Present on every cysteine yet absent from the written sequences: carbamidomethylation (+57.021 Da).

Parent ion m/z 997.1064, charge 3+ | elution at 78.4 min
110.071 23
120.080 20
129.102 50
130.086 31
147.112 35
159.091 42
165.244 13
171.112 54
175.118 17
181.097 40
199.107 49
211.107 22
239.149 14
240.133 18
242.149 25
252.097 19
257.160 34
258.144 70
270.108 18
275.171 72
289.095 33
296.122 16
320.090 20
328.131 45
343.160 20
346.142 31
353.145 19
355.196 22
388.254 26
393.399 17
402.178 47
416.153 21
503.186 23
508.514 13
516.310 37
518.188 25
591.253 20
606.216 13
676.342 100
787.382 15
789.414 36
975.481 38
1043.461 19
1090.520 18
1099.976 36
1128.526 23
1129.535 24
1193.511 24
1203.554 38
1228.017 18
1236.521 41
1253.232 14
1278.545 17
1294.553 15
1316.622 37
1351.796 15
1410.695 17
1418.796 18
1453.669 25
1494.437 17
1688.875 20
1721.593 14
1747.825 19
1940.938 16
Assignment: GDPTM[+15.9949]SWNDINCEHLNNWICQIQK
Match probability: 90%
Close rivals: nothing close
Mods: oxidation on M5
Formula: C126H189N37O42S3
Calculated mass: 2988.2953 Da
Error: +0.7 ppm
Explained intensity: 44%
Bonds covered: 7 of 23
Taxon: Homo sapiens
Order not fixed by the main ion series: G1-P3, T4-M5, S6-I19
Marked peaks: 147.112: y1, 275.171: y2, 388.254: y3, 516.310: y4, 676.342: y5, 270.108: b3, 518.188: b5, 129.102: y1-H2O, 130.086: y1-NH3, 257.160: y2-H2O, 258.144: y2-NH3, 252.097: b3-H2O, 353.145: b4-H2O, 328.131: int PTM[+15.9949]-H2O, 343.160: int NDI, 346.142: int PTM[+15.9949], 402.178: int ICQ, 416.153: int WND, 503.186: int SWND, 110.071: imm(H), 159.091: imm(W)

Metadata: The sample originates from Homo sapiens. Sample details: clinical group: histologically normal; time: adult; material: ovary; extract: basic reversed-phase peptide fractionation; method: basic reversed-phase fractionation, LTQ Orbitrap Elite; fraction: 24. Proteins were subjected to digestion with trypsin. Precursors were fragmented using HCD.